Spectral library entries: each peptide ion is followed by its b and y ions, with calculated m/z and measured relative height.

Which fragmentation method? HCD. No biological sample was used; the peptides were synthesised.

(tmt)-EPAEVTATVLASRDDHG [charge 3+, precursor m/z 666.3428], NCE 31
213.098 12 y2
328.125 14 y3
359.213 28 b1
435.707 18 y8^2+
485.241 10 y9^2+
527.303 20 b3
535.765 14 y10^2+
571.283 22 y11^2+
656.345 76 b4
686.285 29 y6
755.414 69 b5
757.322 75 y7
835.452 28 b14^2+
856.461 17 b6
870.406 100 y8
892.965 58 b15^2+
927.498 21 b7
969.475 34 y9
1028.546 16 b8
1070.522 34 y10

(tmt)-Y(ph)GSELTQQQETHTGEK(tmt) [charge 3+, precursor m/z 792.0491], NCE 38
376.276 37 y1
400.727 26 y5^2+
451.251 10 y6^2+
473.200 11 b1
505.318 12 y2
515.772 2 y7^2+
530.221 6 b2
562.340 82 y3
579.801 2 y8^2+
617.253 7 b3
643.831 1 y9^2+
663.387 100 y4
707.860 1 y10^2+
746.296 48 b4
758.384 3 y11^2+
800.446 35 y5
814.926 1 y12^2+
856.380 2 b12^2+
859.380 44 b5
901.494 22 y6
906.904 2 b13^2+
951.474 1 y15^2+
960.428 13 b6
1030.537 12 y7
1088.486 15 b7
1158.595 5 y8
1216.545 11 b8
1286.654 2 y9
1344.603 3 b9
1473.646 5 b10
1574.694 2 b11

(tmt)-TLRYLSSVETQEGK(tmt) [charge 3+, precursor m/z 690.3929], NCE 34
300.705 1 b3^2+
331.218 1 b1
345.703 1 y4^2+
376.276 1 y1
382.237 1 b4^2+
396.227 1 y5^2+
433.297 8 y2
438.779 1 b5^2+
444.302 1 b2
460.748 1 y6^2+
482.295 1 b6^2+
525.811 2 b7^2+
562.340 6 y3
575.345 2 b8^2+
600.403 1 b3
639.866 7 b9^2+
690.390 100 b10^2+
754.420 2 b11^2+
791.446 3 y5
818.941 2 b12^2+
847.452 1 b13^2+
869.980 1 y13^2+
876.550 1 b5
920.489 2 y6
1019.557 1 y7
1050.615 1 b7
1106.589 1 y8
1149.683 1 b8
1193.621 1 y9
1278.725 1 b9
1379.773 1 b10

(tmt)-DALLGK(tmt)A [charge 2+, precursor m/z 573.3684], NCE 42
345.197 83 b1
416.234 89 b2
447.313 17 y2
504.334 69 y3
528.845 8 b6^2+
529.318 100 b3
617.418 44 y4
642.402 47 b4
699.424 19 b5
730.502 19 y5
801.540 27 y6

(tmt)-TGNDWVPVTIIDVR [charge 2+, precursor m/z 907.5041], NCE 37
175.119 16 y1
274.187 100 y2
331.218 6 b1
388.239 3 b2
389.214 3 y3
502.282 5 b3
615.382 1 y5
617.309 45 b4
716.430 2 y6
803.389 24 b5
902.457 30 b6
912.551 16 y8
999.510 1 b7
1011.620 3 y9
1098.578 3 b8
1197.699 11 y10
1199.626 2 b9
1312.726 2 y11
1483.790 2 y13
1540.821 4 b12
1639.889 1 b13

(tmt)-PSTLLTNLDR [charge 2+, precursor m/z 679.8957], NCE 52
175.119 100 y1
290.146 7 y2
403.230 5 y3
414.255 23 b2
515.303 46 b3
517.273 4 y4
618.321 2 y5
628.387 25 b4
731.405 1 y6
741.471 7 b5
842.518 1 b6
844.489 1 y7

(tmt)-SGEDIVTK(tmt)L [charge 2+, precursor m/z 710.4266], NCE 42
317.202 16 b1
374.224 7 b2
489.360 19 y2
503.266 15 b3
590.407 27 y3
618.293 100 b4
644.879 5 b8^2+
689.476 17 y4
731.377 32 b5
830.446 20 b6
917.587 4 y6
931.493 6 b7
1103.651 3 y8

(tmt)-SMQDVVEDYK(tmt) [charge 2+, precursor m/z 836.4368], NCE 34
317.202 23 b1
376.276 26 y1
448.243 17 b2
539.339 100 y2
576.301 15 b3
654.366 19 y3
691.328 75 b4
783.409 23 y4
790.397 30 b5
882.477 20 y5
889.465 18 b6
981.545 23 y6
1018.508 11 b7
1096.572 9 y7
1133.535 44 b8
1224.631 4 y8
1296.598 4 b9
1355.671 5 y9

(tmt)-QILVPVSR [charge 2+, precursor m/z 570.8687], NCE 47
175.119 63 y1
262.151 12 y2
358.229 100 b1
361.219 3 y3
458.272 36 y4
471.313 84 b2
557.341 6 y5
584.397 65 b3
670.425 8 y6
683.465 21 b4
783.509 5 y7

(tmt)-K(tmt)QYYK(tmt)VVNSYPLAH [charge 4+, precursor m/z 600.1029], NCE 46
156.077 100 y1
227.114 18 y2
294.218 4 b1^2+
340.198 1 y3
358.247 6 b2^2+
437.251 2 y4
439.779 6 b3^2+
466.962 20 b5^3+
499.985 21 b6^3+
521.310 6 b4^2+
533.008 18 b7^3+
571.022 35 b8^3+
587.428 4 b1
600.033 13 b9^3+
699.939 10 b5^2+
715.487 1 b2
749.473 8 b6^2+
799.008 6 b7^2+
856.029 7 b8^2+
878.550 2 b3
899.545 3 b9^2+
1041.613 2 b4

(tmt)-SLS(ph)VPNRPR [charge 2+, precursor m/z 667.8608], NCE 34
175.119 79 y1
272.172 71 y2
317.202 100 b1
320.188 6 y5^2+
428.273 24 y3
430.286 71 b2
542.316 5 y4
639.369 88 y5
738.437 29 y6
905.435 5 y7

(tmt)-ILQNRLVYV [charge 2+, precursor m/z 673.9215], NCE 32
118.086 2 y1
281.150 59 y2
343.254 70 b1
427.774 65 b5^2+
456.338 33 b2
484.316 27 b6^2+
533.850 96 b7^2+
584.397 30 b3
615.382 100 b8^2+
649.403 6 y5
698.440 10 b4
763.446 7 y6
891.505 23 y7
1004.589 63 y8
1066.693 10 b7